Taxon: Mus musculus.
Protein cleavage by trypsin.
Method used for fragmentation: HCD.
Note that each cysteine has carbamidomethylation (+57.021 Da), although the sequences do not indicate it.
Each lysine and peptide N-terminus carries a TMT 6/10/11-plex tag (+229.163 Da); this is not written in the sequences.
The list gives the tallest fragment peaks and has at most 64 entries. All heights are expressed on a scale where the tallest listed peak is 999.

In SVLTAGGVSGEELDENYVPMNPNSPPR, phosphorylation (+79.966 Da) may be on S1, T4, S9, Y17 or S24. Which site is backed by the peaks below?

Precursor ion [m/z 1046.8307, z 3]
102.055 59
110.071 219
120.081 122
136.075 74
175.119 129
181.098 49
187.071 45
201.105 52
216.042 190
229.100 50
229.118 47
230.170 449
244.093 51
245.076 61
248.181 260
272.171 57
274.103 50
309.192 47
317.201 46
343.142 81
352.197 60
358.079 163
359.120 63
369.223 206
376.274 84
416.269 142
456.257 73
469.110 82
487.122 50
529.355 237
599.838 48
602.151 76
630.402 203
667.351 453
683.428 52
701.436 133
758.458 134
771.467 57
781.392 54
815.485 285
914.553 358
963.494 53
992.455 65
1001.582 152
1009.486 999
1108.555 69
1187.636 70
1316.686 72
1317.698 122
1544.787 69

The modified site is Y17, giving SVLTAGGVSGEELDENY[+79.9663]VPMNPNSPPR. The site that agrees with y4 at 456.257, y6 at 667.351 and y9 at 1009.486 is Y17 and not S24. The fragment evidence, b9 at 1001.582, b11 at 1187.636 and b12 at 1316.686, agrees with Y17 but not with S9. ion(s): b4 at 630.402, b7 at 815.485 and b8 at 914.553 | fits: Y17 | does not fit: T4.

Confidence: 0.99
Annotated peaks:
m/z 175.119: y1
m/z 272.171: y2
m/z 369.223: y3
m/z 456.257: y4
m/z 667.351: y6
m/z 781.392: y7
m/z 1009.486: y9
m/z 1108.555: y10
m/z 317.201: b1
m/z 416.269: b2
m/z 529.355: b3
m/z 630.402: b4
m/z 701.436: b5
m/z 758.458: b6
m/z 815.485: b7
m/z 914.553: b8
m/z 1001.582: b9
m/z 1187.636: b11
m/z 1316.686: b12
m/z 1544.787: b14
m/z 352.197: y3-NH3
m/z 992.455: y9-NH3
m/z 683.428: b5-H2O
m/z 187.071: internal-GE
m/z 201.105: internal-PM-CO
m/z 229.100: internal-PM
m/z 229.118: internal-LD
m/z 244.093: internal-EN
m/z 245.076: internal-DE
m/z 274.103: internal-SGE
m/z 343.142: internal-PMN
m/z 358.079: internal-NY[+79.9663]
m/z 359.120: internal-DEN
m/z 469.110: internal-ENY[+79.9663]-H2O
m/z 487.122: internal-ENY[+79.9663]
m/z 602.151: internal-DENY[+79.9663]
m/z 102.055: imm E
m/z 136.075: imm Y
m/z 216.042: imm Y(ph)
m/z 230.170: whole tag